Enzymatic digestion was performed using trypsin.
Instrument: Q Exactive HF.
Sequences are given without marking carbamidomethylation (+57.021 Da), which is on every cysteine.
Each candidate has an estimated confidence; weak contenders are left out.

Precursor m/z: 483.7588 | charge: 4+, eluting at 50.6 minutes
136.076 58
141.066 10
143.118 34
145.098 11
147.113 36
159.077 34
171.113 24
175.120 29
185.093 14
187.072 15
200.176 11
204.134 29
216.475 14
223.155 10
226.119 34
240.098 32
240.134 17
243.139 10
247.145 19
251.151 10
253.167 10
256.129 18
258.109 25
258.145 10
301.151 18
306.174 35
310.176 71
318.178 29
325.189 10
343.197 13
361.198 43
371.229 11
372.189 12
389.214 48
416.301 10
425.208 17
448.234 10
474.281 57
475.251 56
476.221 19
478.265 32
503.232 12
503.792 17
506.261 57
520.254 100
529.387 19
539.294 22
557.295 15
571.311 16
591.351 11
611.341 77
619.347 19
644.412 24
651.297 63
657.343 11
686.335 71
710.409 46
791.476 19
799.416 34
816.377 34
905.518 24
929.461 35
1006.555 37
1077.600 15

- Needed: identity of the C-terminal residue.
  That is lysine (K).

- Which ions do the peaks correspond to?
  y1 = 147.11, y2 = 310.18, y3 = 425.21, y6 = 816.38, y7 = 929.46, y11++ = 657.34, b3 = 343.20, b4 = 506.26, b5 = 619.35, b3-H2O = 325.19, a2 = 200.18, a4 = 478.27, a5 = 591.35, int KIE = 371.23, imm(Y) = 136.08

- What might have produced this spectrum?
  KVDYIAANKIEYVDYK - 99%
Looks chimeric with: DAEKLEIMMANGK [z=3] - b2 = 187.07, y2 = 204.13, y3 = 318.18, y4 = 389.21, y5 = 520.25, b5 = 557.30, y6 = 651.30, b6 = 686.34, b7 = 799.42